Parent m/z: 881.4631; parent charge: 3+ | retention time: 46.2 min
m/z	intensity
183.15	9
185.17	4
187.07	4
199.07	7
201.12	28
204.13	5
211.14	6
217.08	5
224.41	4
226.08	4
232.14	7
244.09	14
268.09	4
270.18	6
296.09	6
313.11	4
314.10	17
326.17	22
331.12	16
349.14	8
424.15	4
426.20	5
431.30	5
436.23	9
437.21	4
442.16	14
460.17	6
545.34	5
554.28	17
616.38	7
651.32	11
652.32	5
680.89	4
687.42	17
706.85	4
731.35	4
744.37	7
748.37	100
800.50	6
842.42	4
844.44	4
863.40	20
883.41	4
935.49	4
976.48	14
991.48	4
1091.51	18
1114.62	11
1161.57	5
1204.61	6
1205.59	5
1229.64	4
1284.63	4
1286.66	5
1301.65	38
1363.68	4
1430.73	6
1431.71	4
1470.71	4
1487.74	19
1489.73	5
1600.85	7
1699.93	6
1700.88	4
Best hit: TVADEGSLGIVIGGSGNGEQIAANK(+58.01)VK 0.30
Peak annotations:
183.15	9	n/a
185.17	4	n/a
187.07	4	n/a
199.07	7	n/a
201.12	28	b2
204.13	5	n/a
211.14	6	n/a
217.08	5	n/a
224.41	4	n/a
226.08	4	n/a
232.14	7	n/a
244.09	14	n/a
268.09	4	n/a
270.18	6	n/a
296.09	6	n/a
313.11	4	n/a
314.10	17	n/a
326.17	22	n/a
331.12	16	n/a
349.14	8	n/a
424.15	4	n/a
426.20	5	n/a
431.30	5	n/a
436.23	9	n/a
437.21	4	n/a
442.16	14	n/a
460.17	6	n/a
545.34	5	n/a
554.28	17	n/a
616.38	7	n/a
651.32	11	n/a
652.32	5	n/a
680.89	4	n/a
687.42	17	n/a
706.85	4	y14-H2O++
731.35	4	n/a
744.37	7	y15++
748.37	100	n/a
800.50	6	n/a
842.42	4	n/a
844.44	4	n/a
863.40	20	n/a
883.41	4	n/a
935.49	4	y19++
976.48	14	n/a
991.48	4	n/a
1091.51	18	n/a
1114.62	11	n/a
1161.57	5	n/a
1204.61	6	n/a
1205.59	5	n/a
1229.64	4	y11
1284.63	4	n/a
1286.66	5	y12
1301.65	38	n/a
1363.68	4	n/a
1430.73	6	y14
1431.71	4	n/a
1470.71	4	y15-NH3
1487.74	19	y15
1489.73	5	n/a
1600.85	7	y16
1699.93	6	n/a
1700.88	4	n/a

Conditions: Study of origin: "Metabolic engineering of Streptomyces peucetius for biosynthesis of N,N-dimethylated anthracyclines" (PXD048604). Sample origin: Streptomyces peucetius subsp. caesius. Protein digestion was performed with trypsin. Acquisition: HCD on Q Exactive HF.